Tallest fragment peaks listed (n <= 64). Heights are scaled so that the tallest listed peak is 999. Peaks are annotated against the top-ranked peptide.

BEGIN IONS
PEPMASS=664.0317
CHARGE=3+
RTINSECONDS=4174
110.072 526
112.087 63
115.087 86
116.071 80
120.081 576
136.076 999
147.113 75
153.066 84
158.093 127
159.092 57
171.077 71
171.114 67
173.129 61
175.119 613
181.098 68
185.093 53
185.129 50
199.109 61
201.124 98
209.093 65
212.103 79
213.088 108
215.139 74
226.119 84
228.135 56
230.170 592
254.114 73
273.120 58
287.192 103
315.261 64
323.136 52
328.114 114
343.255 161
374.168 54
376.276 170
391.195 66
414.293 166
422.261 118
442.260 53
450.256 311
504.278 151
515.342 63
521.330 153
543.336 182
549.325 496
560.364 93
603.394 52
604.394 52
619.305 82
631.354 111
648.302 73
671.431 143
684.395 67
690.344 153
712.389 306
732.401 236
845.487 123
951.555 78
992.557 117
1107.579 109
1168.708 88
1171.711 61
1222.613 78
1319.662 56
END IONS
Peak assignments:
175.119,y1 +R
631.354,y6
732.401,y7 +T
845.487,y8 +L
992.557,y9 +F
1107.579,y10 +D
1222.613,y11 +D
1319.662,y12 +P
185.129,b2 +IA
671.431,b4 +EK(tmt)
442.260,b6++ +PD
158.093,y1-NH3
273.120,int. NSA
328.114,int. PDD
112.087,imm(R-NH3)
120.081,imm(F)
230.170,whole tag
Suggested sequence: IAEK(tmt)PDDFLTALNSAR
Assignment confidence: 0.99
Monoisotopic mass: 1989.0734 Da | Error: -0.1 ppm | Bond coverage: 9 of 15 | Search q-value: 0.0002 | Protein: GM14617p (Mccc1, Q9V9T5) | Residues whose order the peaks leave open: I1-A2, E3-K4, A11-A15

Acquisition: Sample source (organism): Drosophila melanogaster. Sample conditions: extract: iPOND streptavidin pull-down of EdU-labelled nascent chromatin; multiplexed conditions: EdU pulse and thymidine chase replicates. Proteins were digested with trypsin. Spectra were acquired by HCD fragmentation.